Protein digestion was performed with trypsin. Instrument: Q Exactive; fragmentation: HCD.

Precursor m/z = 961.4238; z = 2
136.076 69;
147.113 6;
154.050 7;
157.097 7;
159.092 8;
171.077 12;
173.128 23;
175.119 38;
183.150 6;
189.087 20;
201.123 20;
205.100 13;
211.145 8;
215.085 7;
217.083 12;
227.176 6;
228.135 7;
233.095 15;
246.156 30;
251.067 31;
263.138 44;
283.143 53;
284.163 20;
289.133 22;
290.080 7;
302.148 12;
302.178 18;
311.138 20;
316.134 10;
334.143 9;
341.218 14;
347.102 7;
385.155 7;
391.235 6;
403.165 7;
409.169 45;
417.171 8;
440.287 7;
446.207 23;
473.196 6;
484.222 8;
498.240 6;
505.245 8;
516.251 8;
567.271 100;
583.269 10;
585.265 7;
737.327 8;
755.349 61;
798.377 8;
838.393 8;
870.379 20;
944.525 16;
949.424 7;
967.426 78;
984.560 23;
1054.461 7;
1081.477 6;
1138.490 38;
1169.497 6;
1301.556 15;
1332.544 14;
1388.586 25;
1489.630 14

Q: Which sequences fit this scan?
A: SITMTSYGDPNGYSAMAR, almost certain

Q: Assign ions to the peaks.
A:
175.119  y1+ +R
246.156  y2+ +A
755.349  y7+
1081.477  y10+ +DPN
1138.490  y11+ +G
1301.556  y12+ +Y
1388.586  y13+ +S
1489.630  y14+ +T
201.123  b2+ +SI
949.424  y9-NH3+
284.163  b3-H2O+
516.251  b5-H2O+
173.128  a2+
316.134  int. TMT-H2O
334.143  int. TMT
409.169  int. TSYG
136.076  imm. Y

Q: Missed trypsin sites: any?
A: None were missed.